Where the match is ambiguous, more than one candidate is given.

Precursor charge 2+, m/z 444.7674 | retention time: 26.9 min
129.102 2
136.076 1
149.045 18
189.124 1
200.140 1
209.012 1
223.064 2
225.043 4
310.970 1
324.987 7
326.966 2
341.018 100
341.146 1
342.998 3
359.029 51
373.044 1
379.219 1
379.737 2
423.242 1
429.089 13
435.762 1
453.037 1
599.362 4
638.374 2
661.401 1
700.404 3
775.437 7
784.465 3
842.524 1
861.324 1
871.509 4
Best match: NLRSKTGL
Certainty: 90%
Chemical formula: C37H69N13O12
Calculated mass: 887.5189 Da
Matched intensity: 5%
Bond coverage: 4 of 7
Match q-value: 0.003
Species: Homo sapiens
Observed mass: 887.520 Da
Stretches of unproven order: N1-L2, R3-K5
Ions assigned: y(2) 189.124, a(2) 200.140, b(7)++ 379.219, parent-H2O++ 435.762, b(5) 599.362, y(6) 661.401, b(6) 700.404

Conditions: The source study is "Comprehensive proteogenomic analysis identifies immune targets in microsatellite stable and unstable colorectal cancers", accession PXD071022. Species: Homo sapiens. Conditions of this sample: material: primary tumor tissue (colon); clinical group: colorectal signet ring cell carcinoma; extract: HLA class I peptides (W6/32 immunoprecipitation). Measurement was carried out with no protease digestion. Mass spectrometer: Orbitrap Ascend.